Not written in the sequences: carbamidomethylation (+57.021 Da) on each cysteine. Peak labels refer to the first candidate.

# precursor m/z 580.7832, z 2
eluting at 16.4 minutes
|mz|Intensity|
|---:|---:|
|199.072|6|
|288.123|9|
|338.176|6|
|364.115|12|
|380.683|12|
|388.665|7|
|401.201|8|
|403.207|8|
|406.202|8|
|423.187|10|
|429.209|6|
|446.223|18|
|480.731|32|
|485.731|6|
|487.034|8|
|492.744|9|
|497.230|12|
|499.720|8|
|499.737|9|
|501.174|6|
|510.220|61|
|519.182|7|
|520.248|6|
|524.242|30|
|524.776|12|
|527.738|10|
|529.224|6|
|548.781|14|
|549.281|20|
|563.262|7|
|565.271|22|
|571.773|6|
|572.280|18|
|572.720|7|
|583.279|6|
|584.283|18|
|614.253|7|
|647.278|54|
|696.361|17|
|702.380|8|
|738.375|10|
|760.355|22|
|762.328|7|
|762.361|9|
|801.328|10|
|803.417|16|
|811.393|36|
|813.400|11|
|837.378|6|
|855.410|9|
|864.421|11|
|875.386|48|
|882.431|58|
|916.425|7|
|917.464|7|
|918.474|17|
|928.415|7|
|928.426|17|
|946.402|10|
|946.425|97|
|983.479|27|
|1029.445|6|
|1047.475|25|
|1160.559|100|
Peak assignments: 1160.559 = precursor; 946.425 = y(8); 510.220 = y(4); 882.431 = y(8)-CH4SO; 647.278 = y(5); 875.386 = y(7); 811.393 = y(7)-CH4SO; 524.242 = y(9) 2+; 983.479 = y(9)-CH4SO; 1047.475 = y(9); 760.355 = y(6); 446.223 = y(4)-CH4SO; 696.361 = y(6)-CH4SO; 548.781 = precursor-CH4SO 2+; 380.683 = y(6) 2+; 364.115 = int SM(ox)E; 423.187 = y(3); 738.375 = b(7); 401.201 = b(4); 928.415 = y(8)-H2O; 583.279 = y(5)-CH4SO; 501.174 = int HSM(ox)E; 571.773 = precursor-H2O 2+
Top hit: LTADLHSM(ox)EK
Conf.: firm
Modifications: oxidation on M8
Matched intensity: 62%
Protein: TACC3 protein (TACC3, A6QL93)
Protein's organism: Bos taurus
Neutral mass: 1159.552 Da
Peptide ends: one end was not made by the enzyme

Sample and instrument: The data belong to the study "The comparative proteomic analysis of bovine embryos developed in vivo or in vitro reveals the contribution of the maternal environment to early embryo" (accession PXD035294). Source species: Bos taurus. Recorded for this sample: material: pool of 4 embryos; time: 8-12 cell stage. The digesting enzyme was trypsin. Acquisition was done on timsTOF.